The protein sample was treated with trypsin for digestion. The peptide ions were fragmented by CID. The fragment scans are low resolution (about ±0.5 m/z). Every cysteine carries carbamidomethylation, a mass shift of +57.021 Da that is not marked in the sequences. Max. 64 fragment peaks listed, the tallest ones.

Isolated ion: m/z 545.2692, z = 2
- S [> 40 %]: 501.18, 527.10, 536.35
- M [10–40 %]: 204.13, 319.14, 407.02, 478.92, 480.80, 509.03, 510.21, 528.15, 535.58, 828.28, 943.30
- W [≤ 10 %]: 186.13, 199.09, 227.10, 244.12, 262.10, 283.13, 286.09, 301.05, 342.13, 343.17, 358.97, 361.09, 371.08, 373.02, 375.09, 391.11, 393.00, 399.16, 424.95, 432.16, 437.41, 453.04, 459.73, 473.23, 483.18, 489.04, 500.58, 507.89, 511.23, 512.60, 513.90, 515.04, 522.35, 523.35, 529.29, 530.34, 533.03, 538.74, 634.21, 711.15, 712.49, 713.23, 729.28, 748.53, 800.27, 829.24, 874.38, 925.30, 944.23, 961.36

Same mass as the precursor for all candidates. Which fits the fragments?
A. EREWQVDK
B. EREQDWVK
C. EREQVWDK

EREWQVDK, labeled A. Match counts for b and y ions: 9 for A, 4 for B and 5 for C.

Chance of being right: 0.98
Ion assignments:
parent-H2O^2: 536.35
y7^2: 480.80
b7: 943.30
b6: 828.28
b5: 729.28
b7-H2O: 925.30
y2-H2O: 244.12
y3: 361.09
b2: 286.09
b7 M+1: 944.23
y2: 262.10
b6 M+1: 829.24
y4: 489.04
b5-H2O: 711.15